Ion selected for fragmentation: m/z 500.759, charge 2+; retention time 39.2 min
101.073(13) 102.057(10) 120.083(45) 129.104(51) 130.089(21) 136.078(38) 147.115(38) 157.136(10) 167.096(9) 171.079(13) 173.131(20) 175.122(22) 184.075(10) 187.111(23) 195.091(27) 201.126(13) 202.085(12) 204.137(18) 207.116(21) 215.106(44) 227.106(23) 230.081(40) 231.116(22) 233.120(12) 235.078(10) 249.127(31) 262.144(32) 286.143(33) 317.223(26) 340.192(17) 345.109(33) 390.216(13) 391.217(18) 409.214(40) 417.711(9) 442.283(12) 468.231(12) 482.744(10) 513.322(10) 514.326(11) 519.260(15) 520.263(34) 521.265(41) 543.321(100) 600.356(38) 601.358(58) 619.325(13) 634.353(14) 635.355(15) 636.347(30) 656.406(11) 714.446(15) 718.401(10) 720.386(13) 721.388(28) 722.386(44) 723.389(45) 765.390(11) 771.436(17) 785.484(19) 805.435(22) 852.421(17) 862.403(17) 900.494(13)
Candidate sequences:
#1 NDDIPEIGK (secure)
Modified residues: none | Formula: C42H69N11O17 | Calculated monoisotopic mass: 999.4873 Da | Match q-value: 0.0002 | Measured neutral mass: 999.503 Da | Residues whose order the peaks leave open: N1-D2, P5-E6
Explained peaks: 102.06: imm. E | 129.10: y_1-H2O | 130.09: y_1-NH3 | 147.12: y_1 | 187.11: y_2-NH3 | 202.09: a_2 | 204.14: y_2 | 230.08: b_2 | 317.22: y_3 | 340.19: int IPE | 345.11: b_3 | 543.32: y_5 | 656.41: y_6 | 771.44: y_7

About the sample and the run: The sample: material: bacterial cells; medium: meat simulation medium; time: exponential growth phase. Digest: trypsin. For these measurements the instrument was Q Exactive HF-X and fragmentation was done by HCD.